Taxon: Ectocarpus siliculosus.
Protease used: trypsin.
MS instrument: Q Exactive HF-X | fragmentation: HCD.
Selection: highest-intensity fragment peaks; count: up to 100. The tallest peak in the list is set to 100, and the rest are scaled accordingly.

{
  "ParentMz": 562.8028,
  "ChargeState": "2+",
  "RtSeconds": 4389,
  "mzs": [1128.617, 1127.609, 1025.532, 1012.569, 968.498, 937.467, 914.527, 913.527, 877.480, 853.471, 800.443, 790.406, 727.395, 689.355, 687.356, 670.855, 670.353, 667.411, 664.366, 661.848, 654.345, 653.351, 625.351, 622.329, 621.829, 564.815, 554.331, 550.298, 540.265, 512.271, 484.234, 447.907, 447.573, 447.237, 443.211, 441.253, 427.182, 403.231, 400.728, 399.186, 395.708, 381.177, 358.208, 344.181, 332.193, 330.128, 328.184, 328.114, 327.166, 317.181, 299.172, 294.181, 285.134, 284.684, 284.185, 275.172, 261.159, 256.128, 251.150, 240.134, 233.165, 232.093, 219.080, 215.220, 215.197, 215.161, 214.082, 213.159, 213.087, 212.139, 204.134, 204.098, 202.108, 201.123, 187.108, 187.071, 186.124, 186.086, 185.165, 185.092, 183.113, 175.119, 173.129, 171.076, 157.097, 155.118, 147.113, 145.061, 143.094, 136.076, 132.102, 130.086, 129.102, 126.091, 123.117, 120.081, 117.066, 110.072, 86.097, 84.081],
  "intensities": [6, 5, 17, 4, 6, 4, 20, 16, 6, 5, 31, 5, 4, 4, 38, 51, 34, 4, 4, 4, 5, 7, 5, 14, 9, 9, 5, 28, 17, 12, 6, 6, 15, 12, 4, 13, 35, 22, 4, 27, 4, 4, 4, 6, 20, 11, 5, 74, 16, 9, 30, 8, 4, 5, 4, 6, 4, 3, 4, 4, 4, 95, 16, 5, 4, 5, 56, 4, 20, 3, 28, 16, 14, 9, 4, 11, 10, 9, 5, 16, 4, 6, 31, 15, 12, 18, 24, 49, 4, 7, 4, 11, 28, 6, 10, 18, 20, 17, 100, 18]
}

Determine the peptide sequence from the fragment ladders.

Neutral precursor mass: 1123.591 Da, from m/z 562.8028 at charge 2+.

y series read C-terminus first; origin at water plus a proton (19.018):
y1 147.113: +128.095 = K
y2 294.181: +147.068 = F
y3 441.253: +147.072 = F
y4 554.331: +113.078 = L/I
y5 667.411: +113.080 = L/I
y(n) 853.471: +186.060 = a gap, perhaps W, or A + D, or E + G
y(n) 968.498: +115.027 = D
y(n) 1025.532: +57.034 = G
From the last y ion to the whole peptide (MH+): 99.07 = V

The steps fix VGD[gap 186.060]LLFFK, where a mass stands for residues that they leave open. Read L as L or I.

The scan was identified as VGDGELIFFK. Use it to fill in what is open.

GE weighs 186.064, for the gap of 186.060.
Total: 1123.591 Da calculated, 1123.591 Da from the precursor.

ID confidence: 99%
Ion assignments:
147.11  y1 +K
294.18  y2 +F
441.25  y3 +F
554.33  y4 +I
667.41  y5 +L
853.47  y7 +GE
968.50  y8 +D
1025.53  y9 +G
157.10  b2 +VG
130.09  y1-17
129.10  a2
84.08  Imm-K-17
86.10  Imm-L/I
120.08  Imm-F
Probable second peptide in the scan: SGSLPDDVLLHFAGAGK/3 at m/z 561.96, with b2 145.06, y2 204.13, b3 232.09, y3 275.17, y4 332.19, y5 403.23, y6 550.30, y7 687.36, y8 800.44, y9 913.53